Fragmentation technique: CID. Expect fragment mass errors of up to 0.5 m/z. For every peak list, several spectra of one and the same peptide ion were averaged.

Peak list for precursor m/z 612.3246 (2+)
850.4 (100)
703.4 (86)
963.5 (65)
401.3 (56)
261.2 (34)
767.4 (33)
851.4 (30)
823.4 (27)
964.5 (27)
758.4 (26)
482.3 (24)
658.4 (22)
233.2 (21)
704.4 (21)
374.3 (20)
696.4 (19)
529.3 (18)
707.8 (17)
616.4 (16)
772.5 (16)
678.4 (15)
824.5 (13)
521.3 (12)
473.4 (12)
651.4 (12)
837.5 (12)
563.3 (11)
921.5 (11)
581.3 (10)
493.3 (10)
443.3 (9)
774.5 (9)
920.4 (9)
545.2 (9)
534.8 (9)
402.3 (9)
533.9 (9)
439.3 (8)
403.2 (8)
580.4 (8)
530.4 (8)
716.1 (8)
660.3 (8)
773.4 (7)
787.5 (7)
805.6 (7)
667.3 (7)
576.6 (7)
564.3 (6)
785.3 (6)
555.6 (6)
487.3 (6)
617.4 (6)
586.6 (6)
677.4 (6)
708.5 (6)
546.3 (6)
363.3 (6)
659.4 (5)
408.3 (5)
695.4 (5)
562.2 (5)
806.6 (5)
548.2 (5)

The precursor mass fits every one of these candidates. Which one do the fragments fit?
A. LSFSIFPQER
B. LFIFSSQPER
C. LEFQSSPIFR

Selected: B, LFIFSSQPER. Number of matched b and y ions: 5 for A, 14 for B and 1 for C.

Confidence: high
What each peak is:
- 401.3: y3 +PER
- 529.3: y4 +Q
- 616.4: y5 +S
- 703.4: y6 +S
- 850.4: y7 +F
- 963.5: y8 +I
- 482.3: y8^2
- 261.2: b2 +LF
- 374.3: b3 +I
- 521.3: b4 +F
- 695.4: b6 +SS
- 823.4: b7 +Q
- 920.4: b8 +P
- 677.4: b6-H2O
- 805.6: b7-H2O
- 233.2: a2
- 493.3: a4
- 580.4: a5
- 402.3: y3 13C
- 530.4: y4 13C
- 617.4: y5 13C
- 704.4: y6 13C
- 824.5: b7 13C
- 851.4: y7 13C
- 964.5: y8 13C